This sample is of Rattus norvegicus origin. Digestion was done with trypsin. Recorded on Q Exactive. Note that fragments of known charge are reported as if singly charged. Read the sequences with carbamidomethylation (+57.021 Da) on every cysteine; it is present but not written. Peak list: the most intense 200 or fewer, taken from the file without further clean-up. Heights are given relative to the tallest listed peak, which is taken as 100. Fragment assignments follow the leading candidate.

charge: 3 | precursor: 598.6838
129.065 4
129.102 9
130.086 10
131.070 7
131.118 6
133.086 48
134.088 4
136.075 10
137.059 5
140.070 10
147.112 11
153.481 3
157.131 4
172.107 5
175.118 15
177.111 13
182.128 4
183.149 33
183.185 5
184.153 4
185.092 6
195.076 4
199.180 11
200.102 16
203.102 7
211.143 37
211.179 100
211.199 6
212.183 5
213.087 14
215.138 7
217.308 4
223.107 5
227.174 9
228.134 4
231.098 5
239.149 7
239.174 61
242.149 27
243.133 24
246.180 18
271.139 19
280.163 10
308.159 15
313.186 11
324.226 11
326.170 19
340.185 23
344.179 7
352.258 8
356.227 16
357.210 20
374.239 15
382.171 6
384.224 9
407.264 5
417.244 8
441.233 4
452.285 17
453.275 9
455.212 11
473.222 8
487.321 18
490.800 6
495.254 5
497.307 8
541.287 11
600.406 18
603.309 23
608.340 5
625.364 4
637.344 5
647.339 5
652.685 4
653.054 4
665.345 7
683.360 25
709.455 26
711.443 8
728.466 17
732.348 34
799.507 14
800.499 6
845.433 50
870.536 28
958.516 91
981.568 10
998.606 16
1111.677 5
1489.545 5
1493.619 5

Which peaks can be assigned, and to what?
147.11 is y(1) +K, 246.18 is y(2) +V, 374.24 is y(3) +Q, 487.32 is y(4) +L, 600.41 is y(5) +L, 728.47 is y(6) +Q, 799.51 is y(7) +A, 870.54 is y(8) +A, 998.61 is y(9) +Q, 1111.68 is y(10) +I, 231.10 is b(2) +ET, 344.18 is b(3) +L, 473.22 is b(4) +E, 683.36 is b(6) +PL, 129.10 is y(1)-H2O, 130.09 is y(1)-NH3, 357.21 is y(3)-NH3, 711.44 is y(6)-NH3, 356.23 is y(6)-NH3++, 981.57 is y(9)-NH3, 213.09 is b(2)-H2O, 326.17 is b(3)-H2O, 455.21 is b(4)-H2O, 665.35 is b(6)-H2O, 203.10 is a(2), 271.14 is int. QAA, 313.19 is int. IQA, 324.23 is int. PLI, 340.19 is int. LEP, 384.22 is int. IQAA, 441.23 is int. TLEP, 452.29 is int. PLIQ

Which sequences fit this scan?
1. ETLEPLIQAAQLLQVK | confident, 99%